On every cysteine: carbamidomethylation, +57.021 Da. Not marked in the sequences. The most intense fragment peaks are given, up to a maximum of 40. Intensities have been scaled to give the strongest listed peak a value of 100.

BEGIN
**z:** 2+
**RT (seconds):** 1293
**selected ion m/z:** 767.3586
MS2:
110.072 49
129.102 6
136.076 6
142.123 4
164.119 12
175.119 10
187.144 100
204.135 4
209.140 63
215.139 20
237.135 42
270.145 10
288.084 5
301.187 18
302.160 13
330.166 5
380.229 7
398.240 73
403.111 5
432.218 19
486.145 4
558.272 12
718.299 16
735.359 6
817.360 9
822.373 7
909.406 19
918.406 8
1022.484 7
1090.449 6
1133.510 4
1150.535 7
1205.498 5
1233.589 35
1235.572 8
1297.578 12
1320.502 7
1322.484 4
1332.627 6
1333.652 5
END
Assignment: HVM[+15.9949]QLSFQDQER
Conf.: high
Next best: -
Theoretical neutral mass: 1532.7042 Da; Bond coverage: 7 of 11; Source protein: Uncharacterized protein (RRG08_002380, A0AAE1EA41); Residues: 76-87; Organism: Elysia crispata
Peaks accounted for: 209.140 a2, 110.072 imm(H), 237.135 b2, 1233.589 y10-64, 909.406 y7, 432.218 y3, 1297.578 y10, 175.119 y1, 1150.535 y9, 822.373 y6, 1022.484 y8, 735.359 p-64^2+, 1133.510 y9-17

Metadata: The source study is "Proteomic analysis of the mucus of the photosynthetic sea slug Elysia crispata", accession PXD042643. Organism of origin: Elysia crispata. Proteins were digested with trypsin. Instrument: Q Exactive (fragmentation by HCD).